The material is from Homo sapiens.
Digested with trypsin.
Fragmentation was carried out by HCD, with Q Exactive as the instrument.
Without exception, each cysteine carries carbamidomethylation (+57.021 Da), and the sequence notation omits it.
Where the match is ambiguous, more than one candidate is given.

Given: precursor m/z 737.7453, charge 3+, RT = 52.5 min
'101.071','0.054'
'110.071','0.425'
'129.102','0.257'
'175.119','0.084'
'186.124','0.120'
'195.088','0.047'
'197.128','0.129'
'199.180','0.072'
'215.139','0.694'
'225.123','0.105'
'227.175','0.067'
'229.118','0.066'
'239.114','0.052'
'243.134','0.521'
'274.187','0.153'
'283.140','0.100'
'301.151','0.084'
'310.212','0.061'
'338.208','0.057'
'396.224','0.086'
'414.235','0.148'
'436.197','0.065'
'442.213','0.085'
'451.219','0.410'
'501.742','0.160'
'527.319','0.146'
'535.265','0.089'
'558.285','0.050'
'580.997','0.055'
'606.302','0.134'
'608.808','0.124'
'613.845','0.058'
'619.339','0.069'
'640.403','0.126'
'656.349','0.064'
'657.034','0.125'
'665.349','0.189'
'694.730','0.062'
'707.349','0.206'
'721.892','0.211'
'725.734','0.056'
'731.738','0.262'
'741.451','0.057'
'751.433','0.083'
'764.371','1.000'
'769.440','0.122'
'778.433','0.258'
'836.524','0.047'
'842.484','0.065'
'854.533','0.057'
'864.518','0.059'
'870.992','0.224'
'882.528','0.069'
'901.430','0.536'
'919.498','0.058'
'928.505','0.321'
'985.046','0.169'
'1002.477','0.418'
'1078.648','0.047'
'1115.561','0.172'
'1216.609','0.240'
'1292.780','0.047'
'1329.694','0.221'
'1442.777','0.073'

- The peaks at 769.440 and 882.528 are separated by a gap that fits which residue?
  Peak-to-peak difference 113.088; matches leucine or isoleucine (L/I), residue mass 113.084.

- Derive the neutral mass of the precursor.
  The m/z less the proton mass (1.00728), all multiplied by 3, is 2210.214 Da.

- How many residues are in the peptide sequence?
  The peptide is 20 residues long.

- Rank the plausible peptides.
  ELIDGKLILTLTHGTAVCTR
Confidence in the match: 99%
Other contenders: -

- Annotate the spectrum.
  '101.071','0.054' [none]
'110.071','0.425' [imm(H)]
'129.102','0.257' [none]
'175.119','0.084' [y1]
'186.124','0.120' [int. GK]
'195.088','0.047' [int. HG]
'197.128','0.129' [none]
'199.180','0.072' [int. LI-CO]
'215.139','0.694' [a2]
'225.123','0.105' [b2-H2O]
'227.175','0.067' [int. LI]
'229.118','0.066' [int. ID]
'239.114','0.052' [int. TH]
'243.134','0.521' [b2]
'274.187','0.153' [none]
'283.140','0.100' [none]
'301.151','0.084' [int. DGK]
'310.212','0.061' [none]
'338.208','0.057' [b3-H2O]
'396.224','0.086' [none]
'414.235','0.148' [int. IDGK]
'436.197','0.065' [y3]
'442.213','0.085' [y8-H2O++]
'451.219','0.410' [y8++]
'501.742','0.160' [y9++]
'527.319','0.146' [none]
'535.265','0.089' [y4]
'558.285','0.050' [y10++]
'580.997','0.055' [none]
'606.302','0.134' [y5]
'608.808','0.124' [y11++]
'613.845','0.058' [none]
'619.339','0.069' [y17+++]
'640.403','0.126' [none]
'656.349','0.064' [none]
'657.034','0.125' [y18+++]
'665.349','0.189' [y12++]
'694.730','0.062' [y19+++]
'707.349','0.206' [y6]
'721.892','0.211' [y13++]
'725.734','0.056' [none]
'731.738','0.262' [p-H2O+++]
'741.451','0.057' [a7]
'751.433','0.083' [b7-H2O]
'764.371','1.000' [y7]
'769.440','0.122' [b7]
'778.433','0.258' [y14++]
'836.524','0.047' [none]
'842.484','0.065' [y15++]
'854.533','0.057' [a8]
'864.518','0.059' [b8-H2O]
'870.992','0.224' [y16++]
'882.528','0.069' [b8]
'901.430','0.536' [y8]
'919.498','0.058' [y17-H2O++]
'928.505','0.321' [y17++]
'985.046','0.169' [y18++]
'1002.477','0.418' [y9]
'1078.648','0.047' [b10-H2O]
'1115.561','0.172' [y10]
'1216.609','0.240' [y11]
'1292.780','0.047' [b12-H2O]
'1329.694','0.221' [y12]
'1442.777','0.073' [y13]